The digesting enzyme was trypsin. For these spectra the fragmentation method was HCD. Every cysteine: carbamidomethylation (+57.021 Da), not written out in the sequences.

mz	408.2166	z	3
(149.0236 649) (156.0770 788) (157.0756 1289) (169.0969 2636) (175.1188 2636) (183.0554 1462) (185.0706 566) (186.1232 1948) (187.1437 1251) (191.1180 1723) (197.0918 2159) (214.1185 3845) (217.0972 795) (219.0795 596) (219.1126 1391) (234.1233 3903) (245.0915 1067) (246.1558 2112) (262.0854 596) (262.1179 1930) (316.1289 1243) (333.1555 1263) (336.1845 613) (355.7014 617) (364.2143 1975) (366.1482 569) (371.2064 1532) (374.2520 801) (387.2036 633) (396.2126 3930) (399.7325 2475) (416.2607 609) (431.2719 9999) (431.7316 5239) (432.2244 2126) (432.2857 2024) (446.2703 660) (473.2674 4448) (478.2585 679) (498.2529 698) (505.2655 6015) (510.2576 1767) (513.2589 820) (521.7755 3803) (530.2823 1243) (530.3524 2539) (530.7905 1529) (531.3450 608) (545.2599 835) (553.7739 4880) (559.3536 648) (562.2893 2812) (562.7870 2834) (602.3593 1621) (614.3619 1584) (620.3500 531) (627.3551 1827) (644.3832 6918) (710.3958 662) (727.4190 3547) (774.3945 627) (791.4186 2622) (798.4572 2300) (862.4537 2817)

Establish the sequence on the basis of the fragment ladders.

At charge 3+, a precursor m/z of 408.2166 gives a neutral mass of 1221.628 Da.

The y ions, taken from the C-terminus, build up from water plus a proton (19.018):
y1 175.1188: +156.1010 = R
y2 246.1558: +71.0370 = A
y3 374.2520: +128.0962 = K
y4 431.2719: +57.0199 = G
y6 644.3832: +213.1113 = possibly G + R, or N + V (order not shown)
y7 791.4186: +147.0354 = M(+15.99)
y8 862.4537: +71.0351 = A
MH+ - last y ion: 360.18 = an unread stretch

The b series goes from the N-terminus, and its starting value is a proton (1.007):
b2 214.1185: +213.1112 = possibly G + R, or N + V (order not shown)
b4 432.2244: +218.1059 = possibly A + F (order not shown)

The complement of y 862.4537 lies 147.07 from b 214.1185: F

These steps get as far as {213.1112}FAM(+15.99){213.1113}GKAR, leaving the gaps open.

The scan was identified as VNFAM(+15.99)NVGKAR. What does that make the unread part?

The gap of 213.1112 is VN, calculated 213.111.
The gap of 213.1113 is NV, calculated 213.111.
Its calculated mass is 1221.629 Da, and the precursor gives 1221.628.

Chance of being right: 0.99
Peak assignments: [(175.1188, "y1"), (186.1232, "a2"), (191.1180, "internal FA-CO"), (197.0918, "b2-NH3"), (214.1185, "b2"), (219.0795, "internal AM(+15.99)"), (219.1126, "internal FA"), (234.1233, "internal NF-CO"), (246.1558, "y2"), (262.0854, "internal M(+15.99)N"), (262.1179, "internal NF"), (333.1555, "internal NFA"), (364.2143, "y7-CH4SO^2+"), (366.1482, "internal FAM(+15.99)"), (374.2520, "y3"), (396.2126, "y7^2+"), (399.7325, "y8-CH4SO^2+"), (431.2719, "y4"), (431.7316, "y8^2+"), (432.2244, "b4"), (473.2674, "y9-CH4SO^2+"), (505.2655, "y9^2+"), (553.7739, "y10-NH3^2+"), (562.2893, "y10^2+"), (562.7870, "y10^2+ M+1"), (627.3551, "y6-NH3"), (644.3832, "y6"), (727.4190, "y7-CH4SO"), (774.3945, "y7-NH3"), (791.4186, "y7"), (798.4572, "y8-CH4SO"), (862.4537, "y8")]